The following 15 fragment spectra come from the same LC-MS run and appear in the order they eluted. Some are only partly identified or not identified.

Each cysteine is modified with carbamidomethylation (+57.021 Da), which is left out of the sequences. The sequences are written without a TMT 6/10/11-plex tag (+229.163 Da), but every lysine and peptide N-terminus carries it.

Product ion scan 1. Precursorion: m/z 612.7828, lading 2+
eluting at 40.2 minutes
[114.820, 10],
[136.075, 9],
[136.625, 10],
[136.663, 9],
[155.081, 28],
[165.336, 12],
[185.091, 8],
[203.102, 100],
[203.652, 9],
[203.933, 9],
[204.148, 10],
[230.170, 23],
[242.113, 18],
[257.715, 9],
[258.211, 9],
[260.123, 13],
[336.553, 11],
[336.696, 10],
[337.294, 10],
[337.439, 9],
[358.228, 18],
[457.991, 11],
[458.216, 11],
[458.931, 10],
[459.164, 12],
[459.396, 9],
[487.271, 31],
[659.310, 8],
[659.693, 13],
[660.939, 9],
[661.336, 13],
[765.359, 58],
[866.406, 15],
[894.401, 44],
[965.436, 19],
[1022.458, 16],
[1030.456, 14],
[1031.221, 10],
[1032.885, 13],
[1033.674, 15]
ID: QEYDEAGPS, almost certain
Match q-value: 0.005; Observed mass: 1223.551 Da; Cleavage: one end was not made by the enzyme
Ions assigned:
immonium Y	136.075
GP internal	155.081
y2-H2O	185.091
y2	203.102
tag ion	230.170
y3-H2O	242.113
y3	260.123
b1	358.228
b2	487.271
b4	765.359
a5	866.406
b5	894.401
b6	965.436
b7	1022.458

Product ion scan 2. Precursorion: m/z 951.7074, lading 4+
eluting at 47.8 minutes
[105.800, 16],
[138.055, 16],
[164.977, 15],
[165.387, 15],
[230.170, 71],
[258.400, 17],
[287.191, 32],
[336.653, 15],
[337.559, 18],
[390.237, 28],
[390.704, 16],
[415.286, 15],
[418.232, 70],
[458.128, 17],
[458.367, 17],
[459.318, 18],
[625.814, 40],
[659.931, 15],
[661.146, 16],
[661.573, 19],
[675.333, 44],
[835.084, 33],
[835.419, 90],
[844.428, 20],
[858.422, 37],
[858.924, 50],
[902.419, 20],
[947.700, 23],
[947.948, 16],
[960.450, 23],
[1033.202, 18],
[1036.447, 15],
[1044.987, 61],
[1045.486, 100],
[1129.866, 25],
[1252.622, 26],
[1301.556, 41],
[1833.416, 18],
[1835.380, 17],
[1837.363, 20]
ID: GMP(+15.99)GSP(+15.99)GGP(+15.99)GNDGKP(+15.99)GP(+15.99)PGSQGESGRP(+15.99)GP(+15.99)PGPSGPR, less likely
Observed mass: 3802.800 Da
Ions assigned:
tag ion	230.170
b1	287.191
a2	390.237
y8^2+	390.704
b2	418.232
y13^2+	625.814
b5	675.333
y24^3+	835.084
y24^3+ iso1	835.419
b14^2+	858.422
b14^2+ iso1	858.924
b8	902.419
y22^2+	1044.987
y22^2+ iso1	1045.486
b12	1301.556

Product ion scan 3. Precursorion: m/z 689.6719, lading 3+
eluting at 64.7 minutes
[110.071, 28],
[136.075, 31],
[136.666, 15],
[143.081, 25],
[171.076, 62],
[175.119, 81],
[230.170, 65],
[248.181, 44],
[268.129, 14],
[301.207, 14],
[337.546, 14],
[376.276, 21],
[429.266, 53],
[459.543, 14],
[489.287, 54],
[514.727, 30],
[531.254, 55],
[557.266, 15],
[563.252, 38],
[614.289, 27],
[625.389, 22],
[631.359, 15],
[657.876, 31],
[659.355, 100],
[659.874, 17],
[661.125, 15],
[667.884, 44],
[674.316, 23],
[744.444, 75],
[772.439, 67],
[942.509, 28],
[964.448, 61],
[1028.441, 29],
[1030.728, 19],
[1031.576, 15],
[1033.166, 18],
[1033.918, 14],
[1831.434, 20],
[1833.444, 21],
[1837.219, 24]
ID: TGTP(+15.99)GLP(+15.99)GPP(+15.99)GPM(+15.99)GPP(+15.99)GDR, less likely; alternatively TGTP(+15.99)GLP(+15.99)GPP(+15.99)GP(+15.99)MGPP(+15.99)GDR, less likely
Observed mass: 2065.994 Da
Ions assigned (first sequence):
y1	175.119
tag ion	230.170
P(+15.99)GP internal	268.129
b3	489.287
y10^2+	514.727
y11-CH4SO^2+	531.254
y5	557.266
y11^2+	563.252
y6	614.289
a5	631.359
b5	659.355
a6	744.444
b6	772.439
b8	942.509
y10-CH4SO	964.448
y10	1028.441

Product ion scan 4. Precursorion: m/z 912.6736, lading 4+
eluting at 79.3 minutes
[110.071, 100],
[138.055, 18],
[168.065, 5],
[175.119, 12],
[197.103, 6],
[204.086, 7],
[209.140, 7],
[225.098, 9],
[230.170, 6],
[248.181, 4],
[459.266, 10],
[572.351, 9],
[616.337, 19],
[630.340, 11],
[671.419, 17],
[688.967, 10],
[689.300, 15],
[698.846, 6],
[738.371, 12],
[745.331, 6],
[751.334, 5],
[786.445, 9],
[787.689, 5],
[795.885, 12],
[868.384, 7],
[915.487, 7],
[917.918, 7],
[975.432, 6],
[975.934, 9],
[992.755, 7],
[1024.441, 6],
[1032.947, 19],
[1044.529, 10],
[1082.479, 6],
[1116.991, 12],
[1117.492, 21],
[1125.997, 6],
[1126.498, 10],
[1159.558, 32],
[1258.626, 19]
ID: REDKEDEDDEDDDVSHVDEEDVLGVQR isolated at M+2, almost certain
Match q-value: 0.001; Species: Mus musculus; Observed mass: 3646.665 Da (M+2 peak)
Ions assigned:
immonium H	110.071
y1	175.119
SH-CO internal	197.103
SH internal	225.098
tag ion	230.170
y4	459.266
y5	572.351
b6^2+	616.337
b3	630.340
y6	671.419
b13^3+	688.967
b13^3+ iso1	689.300
b8^2+	738.371
y7	786.445
b9^2+	795.885
y8	915.487
b11^2+	917.918
b12^2+	975.432
b12^2+ iso1	975.934
b13-NH3^2+	1024.441
b13^2+	1032.947
y9	1044.529
b14^2+	1082.479
b15-H2O^2+	1116.991
b15-NH3^2+	1117.492
b15^2+	1125.997
b15^2+ iso1	1126.498
y10	1159.558
y11	1258.626

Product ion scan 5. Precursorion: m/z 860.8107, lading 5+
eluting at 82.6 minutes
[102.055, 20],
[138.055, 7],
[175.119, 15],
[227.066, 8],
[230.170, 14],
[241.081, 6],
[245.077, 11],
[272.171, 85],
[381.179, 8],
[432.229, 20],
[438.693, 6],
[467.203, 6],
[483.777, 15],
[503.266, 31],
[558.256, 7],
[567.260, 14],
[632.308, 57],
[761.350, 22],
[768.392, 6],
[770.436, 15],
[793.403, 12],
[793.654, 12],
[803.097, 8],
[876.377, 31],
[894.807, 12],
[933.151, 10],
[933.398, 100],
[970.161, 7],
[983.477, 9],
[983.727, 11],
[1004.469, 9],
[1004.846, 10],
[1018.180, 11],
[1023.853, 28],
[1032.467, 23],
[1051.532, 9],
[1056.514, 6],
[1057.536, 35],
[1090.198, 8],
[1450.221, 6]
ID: SDAEEDGVTGSQDEEDSKPKAEEDEILNRS(+79.97)PR, highly likely
Species: Mus musculus; Observed mass: 4299.017 Da
Ions assigned:
immonium E	102.055
y1	175.119
ED-H2O internal	227.066
tag ion	230.170
ED internal	245.077
y2	272.171
b2	432.229
y8-H3PO4^2+	483.777
b3	503.266
b4	632.308
b5	761.350
y16^3+	803.097
b6	876.377
b7	933.398
a8	1004.469
b8	1032.467
y23^3+	1056.514
y24^3+	1090.198

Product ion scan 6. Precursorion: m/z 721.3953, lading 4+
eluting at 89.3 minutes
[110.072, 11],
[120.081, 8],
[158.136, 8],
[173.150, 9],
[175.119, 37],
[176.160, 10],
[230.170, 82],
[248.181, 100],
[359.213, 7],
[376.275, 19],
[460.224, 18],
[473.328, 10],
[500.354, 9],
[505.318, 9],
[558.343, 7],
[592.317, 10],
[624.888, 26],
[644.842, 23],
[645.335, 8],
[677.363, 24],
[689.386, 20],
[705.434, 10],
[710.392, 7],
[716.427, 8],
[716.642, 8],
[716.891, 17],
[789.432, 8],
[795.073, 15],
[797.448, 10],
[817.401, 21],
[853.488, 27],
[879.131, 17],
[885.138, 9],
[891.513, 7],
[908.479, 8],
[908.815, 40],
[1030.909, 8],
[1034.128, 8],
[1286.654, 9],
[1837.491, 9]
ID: EGSSPKEDTEDKWTVEK isolated at M+1, highly likely
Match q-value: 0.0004; Species: Mus musculus; Observed mass: 2881.552 Da (M+1 peak)
Ions assigned:
tag ion	230.170
b1	359.213
y1	376.275
y2	505.318
y6^2+	624.888
b8^2+	644.842
y4	705.434
parent-H2O^4+	716.642
parent-NH3^4+	716.891
y9^2+	797.448
b11^2+	817.401
y5	891.513

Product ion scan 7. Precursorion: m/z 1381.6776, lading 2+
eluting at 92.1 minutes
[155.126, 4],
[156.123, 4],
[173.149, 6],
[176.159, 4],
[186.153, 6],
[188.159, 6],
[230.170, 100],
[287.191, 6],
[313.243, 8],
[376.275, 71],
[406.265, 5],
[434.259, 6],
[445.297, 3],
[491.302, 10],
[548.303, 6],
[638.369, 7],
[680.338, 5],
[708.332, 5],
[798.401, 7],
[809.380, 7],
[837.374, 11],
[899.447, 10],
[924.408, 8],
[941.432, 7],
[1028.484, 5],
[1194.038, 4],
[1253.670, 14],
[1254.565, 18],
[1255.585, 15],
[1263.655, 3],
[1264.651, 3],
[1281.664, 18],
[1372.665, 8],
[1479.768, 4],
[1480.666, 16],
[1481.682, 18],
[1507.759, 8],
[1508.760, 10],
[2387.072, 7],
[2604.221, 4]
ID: GFNCESKPEPEETCFDK isolated at M+1, almost certain
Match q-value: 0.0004; Species: Mus musculus; Observed mass: 2761.341 Da (M+1 peak)
Ions assigned:
tag ion	230.170
b1	287.191
y1	376.275
a2	406.265
b2	434.259
SK internal	445.297
y2	491.302
b3	548.303
y3	638.369
a4	680.338
b4	708.332
y4	798.401
a5	809.380
b5	837.374
y5	899.447
b6	924.408
y6	1028.484
a7	1253.670
b7-H2O	1263.655
b7-H2O iso1	1264.651
b7	1281.664
parent-NH3^2+	1372.665
a9	1479.768
b9	1507.759
b9 iso1	1508.760

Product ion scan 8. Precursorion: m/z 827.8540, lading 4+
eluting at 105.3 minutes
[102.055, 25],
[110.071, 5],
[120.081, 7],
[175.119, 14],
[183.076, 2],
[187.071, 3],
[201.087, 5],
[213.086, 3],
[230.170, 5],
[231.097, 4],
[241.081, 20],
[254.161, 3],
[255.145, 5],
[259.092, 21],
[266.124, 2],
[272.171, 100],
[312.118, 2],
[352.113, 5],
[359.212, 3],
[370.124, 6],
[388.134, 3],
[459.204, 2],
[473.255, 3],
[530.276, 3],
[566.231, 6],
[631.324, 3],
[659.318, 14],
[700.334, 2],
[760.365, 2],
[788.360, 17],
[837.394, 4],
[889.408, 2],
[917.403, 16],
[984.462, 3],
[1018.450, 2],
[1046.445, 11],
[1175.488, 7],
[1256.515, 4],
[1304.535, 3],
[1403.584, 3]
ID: ENGEEEEEEEAEFGEEDLFHQQGDPR isolated at M+1, almost certain
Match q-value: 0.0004; Species: Mus musculus; Observed mass: 3307.387 Da (M+1 peak)
Ions assigned:
immonium E	102.055
immonium H	110.071
immonium F	120.081
y1	175.119
EA-H2O internal	183.076
GE internal	187.071
EA internal	201.087
DP internal	213.086
tag ion	230.170
EE-CO internal	231.097
EE-H2O internal	241.081
y2-H2O	254.161
y2-NH3	255.145
EE internal	259.092
HQ internal	266.124
y2	272.171
b1	359.212
EEE-H2O internal	370.124
EEE internal	388.134
b2	473.255
b3	530.276
a4	631.324
b4	659.318
y6	700.334
a5	760.365
b5	788.360
y7	837.394
a6	889.408
b6	917.403
y8	984.462
a7	1018.450
b7	1046.445
b8	1175.488
b9	1304.535

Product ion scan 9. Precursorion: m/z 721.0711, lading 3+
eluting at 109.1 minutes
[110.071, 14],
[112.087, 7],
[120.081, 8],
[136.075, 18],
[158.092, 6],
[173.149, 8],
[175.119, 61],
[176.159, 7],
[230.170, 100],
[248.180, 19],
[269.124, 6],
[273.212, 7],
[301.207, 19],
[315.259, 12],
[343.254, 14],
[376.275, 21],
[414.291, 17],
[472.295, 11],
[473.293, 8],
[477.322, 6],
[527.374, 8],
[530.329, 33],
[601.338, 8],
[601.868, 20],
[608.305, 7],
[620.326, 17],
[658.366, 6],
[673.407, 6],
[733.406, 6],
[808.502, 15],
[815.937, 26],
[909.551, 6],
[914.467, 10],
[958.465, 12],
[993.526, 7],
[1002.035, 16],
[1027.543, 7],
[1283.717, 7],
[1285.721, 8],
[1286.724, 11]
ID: IEEQNDKISDLIER isolated at M+1, almost certain
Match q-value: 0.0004; Species: Mus musculus; Observed mass: 2160.191 Da (M+1 peak)
Ions assigned:
immonium R-NH3	112.087
y1-NH3	158.092
y1	175.119
tag ion	230.170
a1	315.259
b1	343.254
b2	472.295
y4	530.329
b3	601.338
y8^2+	601.868
b7^2+	658.366
DKIS internal	673.407
b10^2+	815.937
b6	958.465

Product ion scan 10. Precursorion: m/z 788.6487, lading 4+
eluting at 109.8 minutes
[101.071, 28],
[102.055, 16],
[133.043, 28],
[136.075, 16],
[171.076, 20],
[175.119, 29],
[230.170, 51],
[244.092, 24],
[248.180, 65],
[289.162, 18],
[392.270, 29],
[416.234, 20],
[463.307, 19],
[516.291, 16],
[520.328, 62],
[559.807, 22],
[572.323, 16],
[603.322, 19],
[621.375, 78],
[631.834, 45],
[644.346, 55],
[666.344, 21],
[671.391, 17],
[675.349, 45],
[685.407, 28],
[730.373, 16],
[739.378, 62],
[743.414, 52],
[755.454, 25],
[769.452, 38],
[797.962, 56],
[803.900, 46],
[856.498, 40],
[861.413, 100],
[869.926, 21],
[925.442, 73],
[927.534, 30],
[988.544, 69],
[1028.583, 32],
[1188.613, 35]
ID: EKEGESSGSQEDQLCTALVNQLNR isolated at M+1, almost certain
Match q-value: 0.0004; Species: Mus musculus; Observed mass: 3150.566 Da (M+1 peak)
Ions assigned:
immonium Q	101.071
immonium E	102.055
immonium C(cam)	133.043
y1	175.119
tag ion	230.170
DQ internal	244.092
y2	289.162
b5^2+	516.291
b6^2+	559.807
b7^2+	603.322
b8^2+	631.834
y5	644.346
b9-H2O^2+	666.344
b9^2+	675.349
b10-H2O^2+	730.373
b10^2+	739.378
y6	743.414
b11^2+	803.900
y7	856.498
b12^2+	861.413
b13^2+	925.442
y8	927.534
y9	1028.583
y10	1188.613

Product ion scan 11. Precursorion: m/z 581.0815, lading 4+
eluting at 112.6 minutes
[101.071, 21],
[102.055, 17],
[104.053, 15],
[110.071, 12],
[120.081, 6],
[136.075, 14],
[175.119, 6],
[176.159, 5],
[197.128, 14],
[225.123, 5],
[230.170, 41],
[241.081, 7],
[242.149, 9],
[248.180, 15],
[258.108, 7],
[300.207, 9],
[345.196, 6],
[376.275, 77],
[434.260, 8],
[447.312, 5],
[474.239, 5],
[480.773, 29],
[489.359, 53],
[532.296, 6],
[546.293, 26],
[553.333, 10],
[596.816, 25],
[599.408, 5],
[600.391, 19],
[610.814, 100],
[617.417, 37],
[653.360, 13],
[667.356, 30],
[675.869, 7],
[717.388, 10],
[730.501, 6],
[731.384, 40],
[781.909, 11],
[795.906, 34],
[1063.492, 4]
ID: DEEKMEIQEIQLK isolated at M+1, about even; alternatively DEEKMELQEIQLK isolated at M+1, about even
Observed mass: 2320.297 Da (M+1 peak)
Ions assigned (first sequence):
immonium Q	101.071
immonium E	102.055
immonium M	104.053
tag ion	230.170
IQ internal	242.149
QE internal	258.108
b1	345.196
y1	376.275
b2	474.239
b4^2+	480.773
y2	489.359
b5^2+	546.293
y3-H2O	599.408
y3-NH3	600.391
b6^2+	610.814
y3	617.417
b7^2+	667.356
y4	730.501
b8^2+	731.384
b9^2+	795.906

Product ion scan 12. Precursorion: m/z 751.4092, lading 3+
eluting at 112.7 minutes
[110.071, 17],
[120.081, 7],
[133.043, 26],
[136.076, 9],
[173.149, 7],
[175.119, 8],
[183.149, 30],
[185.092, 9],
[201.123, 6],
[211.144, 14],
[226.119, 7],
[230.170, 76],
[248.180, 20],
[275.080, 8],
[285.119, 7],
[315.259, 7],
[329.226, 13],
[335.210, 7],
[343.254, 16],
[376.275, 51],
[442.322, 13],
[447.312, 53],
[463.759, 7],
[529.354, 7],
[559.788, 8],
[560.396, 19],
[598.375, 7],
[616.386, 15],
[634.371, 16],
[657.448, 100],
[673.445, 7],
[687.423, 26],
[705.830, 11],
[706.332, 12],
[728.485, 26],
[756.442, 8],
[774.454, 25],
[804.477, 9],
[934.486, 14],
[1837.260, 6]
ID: VVSTASCTTNCLAPLAK isolated at M+1, highly likely
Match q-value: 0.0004; Species: Mus musculus; Observed mass: 2251.206 Da (M+1 peak)
Ions assigned:
immonium C(cam)	133.043
PL-CO internal	183.149
PL internal	211.144
tag ion	230.170
NC internal	275.080
y4^2+	329.226
y1	376.275
y2	447.312
y3	560.396
b4-H2O	598.375
b4	616.386
y4	657.448
b5	687.423
y5	728.485
b6-H2O	756.442
b6	774.454
b7	934.486

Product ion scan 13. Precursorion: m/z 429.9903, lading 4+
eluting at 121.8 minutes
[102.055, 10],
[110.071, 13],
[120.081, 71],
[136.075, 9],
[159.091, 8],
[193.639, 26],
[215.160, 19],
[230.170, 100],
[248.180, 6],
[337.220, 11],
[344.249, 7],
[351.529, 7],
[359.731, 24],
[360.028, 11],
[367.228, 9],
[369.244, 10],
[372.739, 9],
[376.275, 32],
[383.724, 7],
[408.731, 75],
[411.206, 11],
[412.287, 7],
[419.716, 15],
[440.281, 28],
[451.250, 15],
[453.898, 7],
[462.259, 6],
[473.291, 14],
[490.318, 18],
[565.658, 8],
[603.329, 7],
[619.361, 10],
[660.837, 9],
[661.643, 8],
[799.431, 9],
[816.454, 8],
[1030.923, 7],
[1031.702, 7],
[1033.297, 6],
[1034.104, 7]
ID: unassigned
Observed mass: 1715.932 Da

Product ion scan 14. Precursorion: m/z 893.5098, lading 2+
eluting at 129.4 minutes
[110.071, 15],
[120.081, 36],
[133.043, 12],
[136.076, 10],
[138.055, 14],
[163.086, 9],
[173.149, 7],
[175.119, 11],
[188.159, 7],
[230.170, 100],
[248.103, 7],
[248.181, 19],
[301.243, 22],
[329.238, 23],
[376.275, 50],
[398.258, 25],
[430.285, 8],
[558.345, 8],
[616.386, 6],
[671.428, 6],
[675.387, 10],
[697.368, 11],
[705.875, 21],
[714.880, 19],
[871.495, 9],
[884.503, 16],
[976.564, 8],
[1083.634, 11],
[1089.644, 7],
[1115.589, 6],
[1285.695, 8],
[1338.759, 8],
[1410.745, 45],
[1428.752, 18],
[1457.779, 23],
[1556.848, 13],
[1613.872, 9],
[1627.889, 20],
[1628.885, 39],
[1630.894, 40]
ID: VTAGISFAIPSDK + a sodium ion in place of a proton (+21.982 Da) (site open), highly likely
Species: Mus musculus; Observed mass: 1785.005 Da
Ions assigned:
immonium F	120.081
tag ion	230.170
a1	301.243
b1	329.238
y1	376.275
b2	430.285
b4	558.345
b5	671.428
y4	697.368
parent-H2O^2+	884.503
b8	976.564
b9	1089.644
y8	1115.589
y10	1285.695
b12	1410.745
y12	1457.779

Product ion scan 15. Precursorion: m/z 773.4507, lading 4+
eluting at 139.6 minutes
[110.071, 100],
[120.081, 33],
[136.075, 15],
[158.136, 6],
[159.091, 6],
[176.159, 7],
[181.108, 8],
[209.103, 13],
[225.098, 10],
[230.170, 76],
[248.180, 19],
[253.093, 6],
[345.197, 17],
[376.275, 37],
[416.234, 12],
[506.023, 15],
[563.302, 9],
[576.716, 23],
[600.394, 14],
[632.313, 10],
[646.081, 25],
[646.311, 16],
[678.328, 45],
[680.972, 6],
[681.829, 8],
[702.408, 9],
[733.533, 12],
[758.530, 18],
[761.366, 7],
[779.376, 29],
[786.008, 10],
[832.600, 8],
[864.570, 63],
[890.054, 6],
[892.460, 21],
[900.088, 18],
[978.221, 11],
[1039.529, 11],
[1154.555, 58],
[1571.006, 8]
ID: DAFDTLFDHAPDKLNVVKK isolated at M+1, almost certain
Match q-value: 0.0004; Species: Mus musculus; Observed mass: 3089.774 Da (M+1 peak)
Ions assigned:
immonium H	110.071
immonium F	120.081
HA-CO internal	181.108
HA internal	209.103
DH-CO internal	225.098
tag ion	230.170
DH internal	253.093
b1	345.197
y1	376.275
b2	416.234
y7^3+	506.023
b3	563.302
y9^3+	576.716
y10^3+	600.394
y11^3+	646.081
b9^2+	646.311
b4	678.328
b10^2+	681.829
y2	733.533
y7^2+	758.530
b5-H2O	761.366
b5	779.376
y3	832.600
y9^2+	864.570
b6	892.460
y10^2+	900.088
b7	1039.529
b8	1154.555

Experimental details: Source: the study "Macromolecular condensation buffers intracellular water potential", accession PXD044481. The specimen is from Mus musculus. Primary mouse lung fibroblasts were adapted for two weeks to different temperatures and medium osmolarities to study proteome and phosphoproteome adaptation to changes in water potential. Ten samples (five conditions in duplicate) were TMT-labelled, pooled and fractionated. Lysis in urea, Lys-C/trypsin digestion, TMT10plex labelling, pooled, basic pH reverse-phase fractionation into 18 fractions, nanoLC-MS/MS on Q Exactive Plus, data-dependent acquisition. The sample: material: primary lung fibroblasts; tmt channels: control, hypoosmotic, hyperosmotic, low temperature, high temperature (duplicates) mixed in one run. The digestion used trypsin. The method of fragmentation was HCD.